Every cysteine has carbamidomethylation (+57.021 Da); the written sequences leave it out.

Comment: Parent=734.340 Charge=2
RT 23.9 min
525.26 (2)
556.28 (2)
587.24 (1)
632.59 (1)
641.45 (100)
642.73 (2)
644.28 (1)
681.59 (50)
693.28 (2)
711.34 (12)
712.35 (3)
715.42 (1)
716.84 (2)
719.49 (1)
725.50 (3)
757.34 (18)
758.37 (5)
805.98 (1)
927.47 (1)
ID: GEP[+15.9949]GPSGLP[+15.9949]GP[+15.9949]P[+15.9949]GER (40%)
Interpreted peaks:
y13^2	641.45
y7	757.34
b8	711.34
y7+i	758.37
precursor-H2O^2	725.50
b8+i	712.35
y11^2	556.28
b8-H2O	693.28
y5	587.24
y6	644.28

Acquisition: Organism(s): Mus musculus. Sample details: strain: C57BL/6J; material: soleus muscle; treatment: hindlimb unloading. Digestion protease: trypsin. Which instrument? LTQ Orbitrap Elite. Fragments were measured at unit resolution, so match them within 0.5 m/z.